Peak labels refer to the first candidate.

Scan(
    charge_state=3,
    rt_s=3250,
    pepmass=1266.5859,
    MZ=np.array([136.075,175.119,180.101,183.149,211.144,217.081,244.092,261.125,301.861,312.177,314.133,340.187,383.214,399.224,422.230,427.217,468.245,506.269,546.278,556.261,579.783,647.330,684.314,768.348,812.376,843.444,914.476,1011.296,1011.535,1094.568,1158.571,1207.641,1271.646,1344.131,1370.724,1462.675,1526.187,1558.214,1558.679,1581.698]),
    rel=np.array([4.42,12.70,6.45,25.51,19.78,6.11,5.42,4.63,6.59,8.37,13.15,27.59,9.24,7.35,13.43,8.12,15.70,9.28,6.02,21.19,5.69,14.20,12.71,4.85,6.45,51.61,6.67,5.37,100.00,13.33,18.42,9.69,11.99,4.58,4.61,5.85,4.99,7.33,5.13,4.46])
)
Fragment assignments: 175.12 y1 +R; 312.18 y2 +H; 383.21 y3 +A; 546.28 y4 +Y; 647.33 y5 +T; 843.44 y7 +PV; 422.23 y7²⁺; 914.48 y8 +A; 1011.54 y9 +P; 506.27 y9²⁺; 1158.57 y10 +M[Oxidation]; 579.78 y10²⁺; 1271.65 y11 +L; 1370.72 y12 +V; 217.08 b2 +TD; 314.13 b3 +P; 427.22 b4 +L; 556.26 b5 +E; 684.31 b6 +Q; 812.38 b8 +GA; 1094.57 y10-CH4SO; 1558.68 b15-H2O; 399.22 a4; 183.15 internal PL-CO; 211.14 internal PL; 244.09 internal DQ; 261.13 internal LM[Oxidation]; 340.19 internal PLE; 468.25 internal PLEQ; 136.08 imm(Y)
Best candidate: TDPLEQGAGDQGLM[Oxidation]FGYATNETDVLM[Oxidation]PAPVTYAHR, very high, 99%
Mods: oxidation on M14 and oxidation on M26; Elemental formula: C164H249N43O57S2; Calculated mass: 3796.7349 Da; Precursor error: +0.3 ppm; Bond coverage: 17 of 34; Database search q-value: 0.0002; Order not fixed by the main ion series: T1-D2, G7-A8, G9-D23, P29-V30

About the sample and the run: The protease here was trypsin. Which instrument and fragmentation? Q Exactive and HCD.